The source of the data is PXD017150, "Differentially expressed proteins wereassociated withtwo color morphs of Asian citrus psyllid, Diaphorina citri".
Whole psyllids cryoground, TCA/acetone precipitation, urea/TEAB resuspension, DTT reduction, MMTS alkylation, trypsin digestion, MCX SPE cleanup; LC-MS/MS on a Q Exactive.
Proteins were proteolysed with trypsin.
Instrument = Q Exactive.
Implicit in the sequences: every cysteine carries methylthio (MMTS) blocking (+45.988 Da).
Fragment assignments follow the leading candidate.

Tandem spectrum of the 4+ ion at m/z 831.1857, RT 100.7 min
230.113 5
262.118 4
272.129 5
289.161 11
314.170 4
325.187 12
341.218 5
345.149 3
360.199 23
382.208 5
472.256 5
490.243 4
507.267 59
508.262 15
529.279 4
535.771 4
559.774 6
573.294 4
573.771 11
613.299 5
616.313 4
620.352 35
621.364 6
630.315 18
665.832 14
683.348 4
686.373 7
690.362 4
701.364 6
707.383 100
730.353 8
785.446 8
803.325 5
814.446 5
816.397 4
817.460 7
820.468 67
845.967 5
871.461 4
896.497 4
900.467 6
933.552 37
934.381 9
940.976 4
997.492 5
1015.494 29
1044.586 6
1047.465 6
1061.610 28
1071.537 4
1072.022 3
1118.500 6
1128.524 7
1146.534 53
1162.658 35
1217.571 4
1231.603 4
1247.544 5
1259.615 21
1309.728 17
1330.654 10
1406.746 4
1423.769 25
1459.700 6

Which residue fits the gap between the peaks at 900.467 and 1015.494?
The two peaks differ by 115.027; this matches aspartate (D), residue mass 115.027.

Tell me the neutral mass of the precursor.
3320.714 Da [(m/z − 1.00728) × 4].

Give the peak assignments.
[(707.383, "y6"), (820.468, "y7"), (507.267, "y4"), (1146.534, "b10"), (933.552, "y8"), (1162.658, "y10"), (620.352, "y5"), (1015.494, "b9"), (1061.610, "y9"), (1423.769, "y12"), (360.199, "y3"), (1259.615, "b11"), (630.315, "b11(2+)"), (1309.728, "y11"), (665.832, "b12(2+)"), (325.187, "internal PIN"), (289.161, "y2"), (573.771, "b10(2+)"), (1330.654, "b12"), (730.353, "b13(2+)"), (785.446, "b7"), (686.373, "b6"), (1128.524, "b10-18"), (817.460, "y14(2+)"), (1459.700, "b13"), (900.467, "b8"), (1044.586, "y9-17"), (701.364, "internal PINFTQ"), (382.208, "internal GPIN"), (230.113, "internal TQ"), (472.256, "internal PINF"), (997.492, "b9-18"), (845.967, "y15(2+)"), (262.118, "internal NF"), (490.243, "y4-17"), (896.497, "y16(2+)"), (940.976, "b18-18(2+)"), (314.170, "internal LAE"), (1406.746, "y12-17"), (690.362, "y6-17"), (816.397, "b15(2+)"), (1072.022, "b20-17(2+)")]

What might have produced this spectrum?
1) LVTDKEVDDMLAEATGPINFTQLLSLFANR	99%

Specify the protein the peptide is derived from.
Myosin regulatory light chain 2 (LOC103515034, A0A3Q0J580), residues 24 to 53.

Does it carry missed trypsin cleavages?
The number of missed sites is 1: after K5.

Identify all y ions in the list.
y2, y3, y4, y5, y6, y7, y8, y9, y10, y11, y12, y14, y15 and y16.

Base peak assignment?
m/z 707.383: y6, the last 6 residues (SLFANR), charge 1+.